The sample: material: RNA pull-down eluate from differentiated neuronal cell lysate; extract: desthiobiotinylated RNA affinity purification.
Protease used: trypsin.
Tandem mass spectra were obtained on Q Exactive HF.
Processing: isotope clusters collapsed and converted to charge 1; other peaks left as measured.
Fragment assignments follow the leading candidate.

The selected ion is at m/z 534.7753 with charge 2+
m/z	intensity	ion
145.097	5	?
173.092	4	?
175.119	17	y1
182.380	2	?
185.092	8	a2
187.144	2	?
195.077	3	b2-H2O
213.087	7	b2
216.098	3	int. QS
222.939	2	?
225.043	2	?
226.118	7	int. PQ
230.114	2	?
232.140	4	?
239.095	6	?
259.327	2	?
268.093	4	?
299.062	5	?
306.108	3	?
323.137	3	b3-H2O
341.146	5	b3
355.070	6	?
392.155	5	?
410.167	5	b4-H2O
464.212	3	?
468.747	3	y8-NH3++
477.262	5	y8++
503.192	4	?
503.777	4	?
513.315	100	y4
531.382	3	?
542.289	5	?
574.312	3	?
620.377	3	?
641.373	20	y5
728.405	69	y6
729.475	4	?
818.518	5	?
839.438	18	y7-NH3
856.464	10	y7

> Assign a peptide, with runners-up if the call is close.
DPQSQPQLR
How sure: high, 99%

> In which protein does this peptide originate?
R3H domain containing 1 (R3hdm1, E9Q9Q2), residues 1054 to 1062.

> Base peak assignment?
The signal at m/z 513.315 is annotated y4: the last 4 residues (PQLR), charge 1+.

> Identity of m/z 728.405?
The ion observed at m/z 728.405 is y6. It represents the last 6 residues (SQPQLR), charge 1+.